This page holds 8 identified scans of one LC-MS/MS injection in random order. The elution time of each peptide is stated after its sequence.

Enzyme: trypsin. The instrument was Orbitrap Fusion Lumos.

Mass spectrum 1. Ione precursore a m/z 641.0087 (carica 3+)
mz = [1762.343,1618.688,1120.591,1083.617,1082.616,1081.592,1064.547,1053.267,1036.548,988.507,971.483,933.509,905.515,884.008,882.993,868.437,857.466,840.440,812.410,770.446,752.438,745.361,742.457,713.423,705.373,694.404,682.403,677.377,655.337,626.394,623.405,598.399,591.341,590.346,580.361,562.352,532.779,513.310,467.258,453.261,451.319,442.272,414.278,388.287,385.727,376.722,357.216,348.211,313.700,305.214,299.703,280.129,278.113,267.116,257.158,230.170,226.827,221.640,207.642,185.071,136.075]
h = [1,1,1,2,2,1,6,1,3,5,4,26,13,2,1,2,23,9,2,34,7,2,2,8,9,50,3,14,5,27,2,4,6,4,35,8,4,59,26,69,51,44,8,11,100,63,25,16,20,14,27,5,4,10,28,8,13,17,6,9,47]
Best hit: (+304.21)-HAISGYMYNEK(+304.21), secure
Annotation: immonium Y = 136.075, b1 2+ = 221.640, b2 2+ = 257.158, int YN = 278.113, tag ion = 305.214, b3 2+ = 313.700, b4-H2O 2+ = 348.211, b4 2+ = 357.216, b5-H2O 2+ = 376.722, b5 2+ = 385.727, a1 = 414.278, b1 = 442.272, y1 = 451.319, b6 2+ = 467.258, b2 = 513.310, b7 2+ = 532.779, y2-H2O = 562.352, y2 = 580.361, a3 = 598.399, b3 = 626.394, y3-NH3 = 677.377, y3 = 694.404, b4 = 713.423, a5 = 742.457, b5-H2O = 752.438, b5 = 770.446, y4-NH3 = 840.440, y4 = 857.466, a6 = 905.515, b6 = 933.509, y5-NH3 = 971.483, y5 = 988.507, a7 = 1036.548, b7 = 1064.547
Recorded at 51.6 min

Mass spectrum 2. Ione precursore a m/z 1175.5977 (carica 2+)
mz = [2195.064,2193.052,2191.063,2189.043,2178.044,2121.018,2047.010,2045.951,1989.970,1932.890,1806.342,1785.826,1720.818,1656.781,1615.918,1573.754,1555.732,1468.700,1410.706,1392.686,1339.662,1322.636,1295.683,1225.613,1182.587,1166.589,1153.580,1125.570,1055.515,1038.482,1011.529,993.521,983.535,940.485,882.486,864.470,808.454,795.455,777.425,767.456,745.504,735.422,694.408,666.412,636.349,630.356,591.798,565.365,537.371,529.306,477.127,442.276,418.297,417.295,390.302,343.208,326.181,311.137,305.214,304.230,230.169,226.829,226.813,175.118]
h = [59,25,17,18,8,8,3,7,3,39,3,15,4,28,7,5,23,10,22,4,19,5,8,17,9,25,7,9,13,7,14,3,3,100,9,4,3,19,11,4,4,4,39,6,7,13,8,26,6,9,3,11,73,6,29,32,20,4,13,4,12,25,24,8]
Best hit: (+304.21)-LFETSENGLDYFTSVPAR, secure
Annotation: y1 = 175.118, tag ion = 305.214, int YF = 311.137, y3-NH3 = 326.181, y3 = 343.208, a1 = 390.302, b1 = 418.297, y4 = 442.276, y5 = 529.306, a2 = 537.371, b2 = 565.365, y6 = 630.356, a3 = 666.412, b3 = 694.408, a4 = 767.456, y7 = 777.425, b4 = 795.455, b5-H2O = 864.470, b5 = 882.486, y8 = 940.485, a6 = 983.535, b6-H2O = 993.521, b6 = 1011.529, y9-NH3 = 1038.482, y9 = 1055.515, b7 = 1125.570, parent-H2O 2+ = 1166.589, b8 = 1182.587, y11 = 1225.613, b9 = 1295.683, y12-NH3 = 1322.636, y12 = 1339.662, b10-H2O = 1392.686, b10 = 1410.706, y13 = 1468.700, y14 = 1555.732, b11 = 1573.754, y15 = 1656.781, y16 = 1785.826, y17 = 1932.890, b15-H2O = 1989.970
Recorded at 85.5 min

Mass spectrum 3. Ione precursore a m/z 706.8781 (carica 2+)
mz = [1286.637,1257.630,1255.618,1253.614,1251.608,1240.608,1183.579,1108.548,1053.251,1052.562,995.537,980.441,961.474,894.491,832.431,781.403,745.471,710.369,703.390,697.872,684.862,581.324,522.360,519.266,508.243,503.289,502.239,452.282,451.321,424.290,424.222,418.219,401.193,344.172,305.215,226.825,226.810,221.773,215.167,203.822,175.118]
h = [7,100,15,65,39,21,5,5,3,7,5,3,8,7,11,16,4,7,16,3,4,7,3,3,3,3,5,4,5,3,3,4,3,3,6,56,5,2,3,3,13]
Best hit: (+304.21)-FEEALTGWR, secure
Annotation: y1 = 175.118, tag ion = 305.215, y2-NH3 = 344.172, y3-NH3 = 401.193, y3 = 418.219, a1 = 424.290, b1 = 452.282, y4-NH3 = 502.239, y4 = 519.266, b2 = 581.324, parent-H2O 2+ = 697.872, y6 = 703.390, b3 = 710.369, b4 = 781.403, y7 = 832.431, b5 = 894.491, y8 = 961.474, b6 = 995.537, b7 = 1052.562
Recorded at 78.0 min

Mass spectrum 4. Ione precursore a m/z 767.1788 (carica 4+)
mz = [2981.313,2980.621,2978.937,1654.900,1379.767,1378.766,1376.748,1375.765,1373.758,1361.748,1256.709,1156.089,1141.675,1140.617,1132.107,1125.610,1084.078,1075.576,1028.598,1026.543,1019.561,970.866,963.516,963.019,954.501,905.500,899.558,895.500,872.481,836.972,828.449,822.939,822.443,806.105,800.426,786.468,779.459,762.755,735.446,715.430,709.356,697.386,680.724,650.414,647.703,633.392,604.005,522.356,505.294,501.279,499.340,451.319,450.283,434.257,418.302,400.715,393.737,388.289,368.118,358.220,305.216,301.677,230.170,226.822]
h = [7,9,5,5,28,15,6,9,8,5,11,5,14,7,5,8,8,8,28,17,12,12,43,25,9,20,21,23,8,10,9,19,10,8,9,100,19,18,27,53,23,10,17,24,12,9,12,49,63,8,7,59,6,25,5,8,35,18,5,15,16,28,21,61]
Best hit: (+304.21)-EAPLAIELDHDK(+304.21)VMNMQAK(+304.21), secure
Annotation: tag ion = 305.216, int DHD = 368.118, b1 = 434.257, y1 = 451.319, b2 = 505.294, y2 = 522.356, y10 3+ = 604.005, y3-NH3 = 633.392, b12 3+ = 647.703, y3 = 650.414, b13 3+ = 680.724, b10 2+ = 697.386, b4 = 715.430, y8 2+ = 779.459, b5 = 786.468, int DHDK(+304.21) = 800.426, b16 3+ = 806.105, y9 2+ = 836.972, y5 = 895.500, b6 = 899.558, y10 2+ = 905.500, y11-NH3 2+ = 954.501, y11 2+ = 963.019, y11 2+ iso1 = 963.516, y12 2+ = 1019.561, y6 = 1026.543, b7 = 1028.598, y13-NH3 2+ = 1075.576, y13 2+ = 1084.078, y7 = 1125.610, y14-NH3 2+ = 1132.107, y14 2+ = 1140.617, b8 = 1141.675, b9 = 1256.709, b10-H2O = 1375.765
Recorded at 73.7 min

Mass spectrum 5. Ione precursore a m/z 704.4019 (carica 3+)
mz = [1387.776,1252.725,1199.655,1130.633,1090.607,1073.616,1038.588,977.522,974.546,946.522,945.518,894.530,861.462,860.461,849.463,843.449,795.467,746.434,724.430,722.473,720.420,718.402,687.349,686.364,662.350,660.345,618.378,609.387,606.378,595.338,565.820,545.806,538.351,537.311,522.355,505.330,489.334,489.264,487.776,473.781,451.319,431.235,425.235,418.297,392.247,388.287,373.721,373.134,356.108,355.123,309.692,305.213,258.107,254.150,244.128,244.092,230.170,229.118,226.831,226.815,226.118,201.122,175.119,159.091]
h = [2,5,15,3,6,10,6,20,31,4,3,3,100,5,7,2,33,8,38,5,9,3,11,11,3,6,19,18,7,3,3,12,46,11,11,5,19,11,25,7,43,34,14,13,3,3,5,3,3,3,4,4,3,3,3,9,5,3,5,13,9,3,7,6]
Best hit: (+304.21)-LAEQDIVGSVAWSK(+304.21), secure
Annotation: immonium W = 159.091, int DI-CO = 201.122, int VGS-H2O = 226.118, int DI = 229.118, int QD = 244.092, int VGS = 244.128, int EQ = 258.107, tag ion = 305.213, int EQD-H2O = 355.123, int EQD = 373.134, b1 = 418.297, y1 = 451.319, b2 = 489.334, y2 = 538.351, b3 = 618.378, y3 = 724.430, b4 = 746.434, y4 = 795.467, b5-H2O = 843.449, b5 = 861.462, y5 = 894.530, b6 = 974.546, y7 = 1038.588, b7 = 1073.616, b8 = 1130.633, b9-H2O = 1199.655, b11 = 1387.776
Recorded at 80.3 min

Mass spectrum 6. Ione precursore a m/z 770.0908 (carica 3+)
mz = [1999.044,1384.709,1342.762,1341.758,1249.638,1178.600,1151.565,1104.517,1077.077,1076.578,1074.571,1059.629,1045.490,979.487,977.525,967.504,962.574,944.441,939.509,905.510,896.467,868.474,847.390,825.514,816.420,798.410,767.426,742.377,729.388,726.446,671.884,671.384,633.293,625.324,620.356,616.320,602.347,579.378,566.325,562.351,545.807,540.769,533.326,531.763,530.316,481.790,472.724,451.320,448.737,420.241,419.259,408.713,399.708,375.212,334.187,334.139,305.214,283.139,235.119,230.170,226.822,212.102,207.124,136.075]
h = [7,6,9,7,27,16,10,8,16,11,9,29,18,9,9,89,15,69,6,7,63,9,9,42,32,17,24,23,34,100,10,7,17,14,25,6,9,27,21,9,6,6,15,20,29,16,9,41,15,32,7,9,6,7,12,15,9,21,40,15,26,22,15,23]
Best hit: (+304.21)-DISFEAPNAPHVFQK(+304.21), secure
Annotation: int PH-CO = 207.124, int PN = 212.102, int PH = 235.119, int APN = 283.139, tag ion = 305.214, int PHV = 334.187, b1 = 420.241, y1 = 451.320, y5 2+ = 481.790, y6 2+ = 530.316, b2 = 533.326, y2-NH3 = 562.351, y2 = 579.378, b3-H2O = 602.347, int PNAPHV = 616.320, b3 = 620.356, y9 2+ = 671.384, y9 2+ iso1 = 671.884, y3 = 726.446, b11 2+ = 742.377, b4 = 767.426, y4 = 825.514, a5 = 868.474, b5 = 896.467, a6 = 939.509, y5 = 962.574, b6 = 967.504, y6 = 1059.629, b8 = 1178.600, b9 = 1249.638, y9 = 1341.758, y9 iso1 = 1342.762
Recorded at 71.3 min

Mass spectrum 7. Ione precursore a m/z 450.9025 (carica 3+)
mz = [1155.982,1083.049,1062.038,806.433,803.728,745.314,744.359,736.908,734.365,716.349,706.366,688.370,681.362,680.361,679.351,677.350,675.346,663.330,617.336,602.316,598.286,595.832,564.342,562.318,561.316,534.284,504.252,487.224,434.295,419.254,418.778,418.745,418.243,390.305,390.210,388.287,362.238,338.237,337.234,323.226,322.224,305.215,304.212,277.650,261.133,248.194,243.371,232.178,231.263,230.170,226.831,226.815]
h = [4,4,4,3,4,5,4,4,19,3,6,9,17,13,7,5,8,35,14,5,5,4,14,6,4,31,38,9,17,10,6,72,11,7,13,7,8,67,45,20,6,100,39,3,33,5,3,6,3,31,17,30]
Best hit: (+304.21)-NDEALNSQR, secure
Annotation: tag ion = 305.215, y3 = 390.210, b1 = 419.254, y4-NH3 = 487.224, y4 = 504.252, b2 = 534.284, y5 = 617.336, b3 = 663.330, y6 = 688.370, a4 = 706.366, b4-H2O = 716.349, b4 = 734.365
Recorded at 29.2 min

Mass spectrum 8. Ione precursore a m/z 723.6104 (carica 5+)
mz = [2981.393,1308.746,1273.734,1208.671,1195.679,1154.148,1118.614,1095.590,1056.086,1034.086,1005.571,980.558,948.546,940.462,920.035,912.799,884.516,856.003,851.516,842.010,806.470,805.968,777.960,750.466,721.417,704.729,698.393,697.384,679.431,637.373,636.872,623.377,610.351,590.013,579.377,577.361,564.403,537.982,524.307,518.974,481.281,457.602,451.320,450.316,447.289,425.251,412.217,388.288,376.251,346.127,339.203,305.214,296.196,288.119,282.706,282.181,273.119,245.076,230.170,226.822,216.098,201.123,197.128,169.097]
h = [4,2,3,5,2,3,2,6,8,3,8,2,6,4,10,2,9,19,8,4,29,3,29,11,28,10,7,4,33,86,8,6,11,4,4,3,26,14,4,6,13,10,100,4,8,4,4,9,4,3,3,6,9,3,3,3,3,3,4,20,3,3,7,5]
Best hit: (+304.21)-AAYSSGK(+304.21)PAIGVGAGNTPVVIDETADIK(+304.21), secure
Annotation: int PA = 169.097, int PV = 197.128, int NT = 216.098, int DE = 245.076, int GNT = 273.119, int PAI = 282.181, y2 2+ = 282.706, int TAD = 288.119, int PVV = 296.196, tag ion = 305.214, int PAIG = 339.203, int DET = 346.127, b1 = 376.251, int NTPV = 412.217, b2 = 447.289, y1 = 451.320, int PVVID = 524.307, y2 = 564.403, int SGK(+304.21) = 577.361, b3 = 610.351, b7 2+ = 637.373, y3 = 679.431, b4 = 697.384, b9 2+ = 721.417, y4 = 750.466, b10 2+ = 777.960, b11 2+ = 806.470, y5 = 851.516, b12 2+ = 856.003, b13 2+ = 884.516, b14 2+ = 920.035, b15 2+ = 948.546, y6 = 980.558, b16 2+ = 1005.571, b17 2+ = 1056.086, y7 = 1095.590, b19 2+ = 1154.148, y8 = 1208.671, b7 = 1273.734, b22-H2O 2+ = 1308.746
Recorded at 74.8 min